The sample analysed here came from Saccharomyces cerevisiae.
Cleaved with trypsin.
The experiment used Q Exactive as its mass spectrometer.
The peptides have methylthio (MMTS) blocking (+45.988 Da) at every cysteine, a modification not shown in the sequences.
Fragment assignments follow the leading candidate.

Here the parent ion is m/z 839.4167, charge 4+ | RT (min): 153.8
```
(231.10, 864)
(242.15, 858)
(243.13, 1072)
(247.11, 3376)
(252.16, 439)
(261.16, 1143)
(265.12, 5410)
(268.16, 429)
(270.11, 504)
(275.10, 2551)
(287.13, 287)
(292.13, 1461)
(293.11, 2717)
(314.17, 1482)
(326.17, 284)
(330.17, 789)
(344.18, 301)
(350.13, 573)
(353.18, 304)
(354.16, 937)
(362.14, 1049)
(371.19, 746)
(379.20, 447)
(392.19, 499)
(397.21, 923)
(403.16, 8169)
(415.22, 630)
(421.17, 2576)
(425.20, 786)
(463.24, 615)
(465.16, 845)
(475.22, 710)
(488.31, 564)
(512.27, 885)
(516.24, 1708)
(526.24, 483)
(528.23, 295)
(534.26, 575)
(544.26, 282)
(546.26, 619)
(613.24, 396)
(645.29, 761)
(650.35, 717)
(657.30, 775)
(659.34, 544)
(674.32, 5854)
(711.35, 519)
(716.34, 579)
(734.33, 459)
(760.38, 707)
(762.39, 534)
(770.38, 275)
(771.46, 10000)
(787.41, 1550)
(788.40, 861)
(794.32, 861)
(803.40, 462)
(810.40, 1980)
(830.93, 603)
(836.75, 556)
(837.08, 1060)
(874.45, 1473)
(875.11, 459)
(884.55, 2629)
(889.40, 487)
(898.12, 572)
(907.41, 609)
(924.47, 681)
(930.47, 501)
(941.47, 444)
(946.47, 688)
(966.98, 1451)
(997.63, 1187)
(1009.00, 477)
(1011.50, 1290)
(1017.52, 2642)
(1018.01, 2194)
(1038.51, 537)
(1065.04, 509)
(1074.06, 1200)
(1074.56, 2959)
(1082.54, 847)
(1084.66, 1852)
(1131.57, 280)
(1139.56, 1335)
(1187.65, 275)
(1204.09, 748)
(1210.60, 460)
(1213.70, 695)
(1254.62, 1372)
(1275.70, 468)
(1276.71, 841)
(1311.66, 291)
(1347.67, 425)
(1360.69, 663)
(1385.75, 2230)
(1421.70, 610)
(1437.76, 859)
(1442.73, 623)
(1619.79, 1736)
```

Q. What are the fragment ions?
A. y2 +NK = 261.16, y3 +M = 392.19, y4 +A = 463.24, y6 +PN = 674.32, y7 +L = 787.41, y8 +H = 924.47, y9 +S = 1011.50, y10 +A = 1082.54, y12 +GA = 1210.60, y15 +GPG = 1421.70, y15²⁺ = 711.35, y17 +PT = 1619.79, y17²⁺ = 810.40, y18²⁺ +K = 874.45, y20²⁺ +GQ = 966.98, y21²⁺ +T = 1017.52, y22²⁺ +L = 1074.06, y23²⁺ +M = 1139.56, y24²⁺ +E = 1204.09, y25²⁺ +T = 1254.62, y25³⁺ = 836.75, y27³⁺ +AL = 898.12, b2 +EY = 293.11, b3 +Q = 421.17, b4 +L = 534.26, b6 +EA = 734.33, y6-NH3 = 657.30, y7-NH3 = 770.38, y21-NH3²⁺ = 1009.00, y22-H2O²⁺ = 1065.04, b2-H2O = 275.10, b3-H2O = 403.16, b4-H2O = 516.24, b5-H2O = 645.29, b8-H2O = 930.47, a2 = 265.12, int TE = 231.10, int QL = 242.15, int LE = 243.13, int TGQ = 287.13, int YQ = 292.13, int LEA = 314.17, int LTE-H2O = 326.17, int LTE = 344.18, int PTGP = 353.18, int TEM = 362.14, int QLE = 371.19, int LTEM = 475.22, y25³⁺ 13C = 837.08, y22²⁺ 13C = 1074.56

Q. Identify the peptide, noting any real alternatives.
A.
1. EYQLEALTEMLTGQKPTGPGGAASHLPNAMNK [almost certain]

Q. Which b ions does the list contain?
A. b2, b3, b4 and b6.

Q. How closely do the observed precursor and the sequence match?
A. The error is -0.2 ppm, given a calculated m/z of 839.4169.

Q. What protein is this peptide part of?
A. Protein transport protein SEC23 (SEC23, P15303), residues 187 to 218.